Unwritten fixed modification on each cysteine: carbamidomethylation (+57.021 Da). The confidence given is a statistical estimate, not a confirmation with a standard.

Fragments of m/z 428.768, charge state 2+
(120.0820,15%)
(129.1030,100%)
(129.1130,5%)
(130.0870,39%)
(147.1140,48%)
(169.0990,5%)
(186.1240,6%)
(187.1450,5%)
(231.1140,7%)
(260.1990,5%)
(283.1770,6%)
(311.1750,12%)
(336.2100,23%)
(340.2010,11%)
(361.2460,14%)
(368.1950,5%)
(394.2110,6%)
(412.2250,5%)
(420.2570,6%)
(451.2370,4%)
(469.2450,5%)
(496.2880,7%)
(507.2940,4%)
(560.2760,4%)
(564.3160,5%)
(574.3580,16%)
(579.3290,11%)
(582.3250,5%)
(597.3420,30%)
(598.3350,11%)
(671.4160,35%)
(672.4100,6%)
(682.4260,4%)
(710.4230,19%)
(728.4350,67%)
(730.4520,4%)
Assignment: KGPGGVTIK (secure, 99%)
Modified residues: none
Calculated monoisotopic mass: 855.5178 Da
Explained intensity: 84%
Bond coverage: 7 of 8
Observed mass: 855.521 Da
Peak annotations: 129.1030 y1-H2O, 130.0870 y1-NH3, 147.1140 y1, 169.0990 b2-NH3, 186.1240 b2, 260.1990 y2, 283.1770 b3, 311.1750 int. PGGV, 336.2100 y7++, 340.2010 b4, 361.2460 y3, 412.2250 int. PGGVT, 420.2570 prec-NH3++, 496.2880 b6, 574.3580 y6, 579.3290 b7-H2O, 597.3420 b7, 671.4160 y7, 682.4260 a8, 710.4230 b8, 728.4350 y8

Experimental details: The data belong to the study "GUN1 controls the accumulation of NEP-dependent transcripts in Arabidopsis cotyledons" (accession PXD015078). Taxon: Arabidopsis thaliana. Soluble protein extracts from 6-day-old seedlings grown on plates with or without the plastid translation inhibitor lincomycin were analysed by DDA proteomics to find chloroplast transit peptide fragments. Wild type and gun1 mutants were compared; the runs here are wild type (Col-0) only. The protein sample was treated with trypsin for digestion. Recorded on Q Exactive.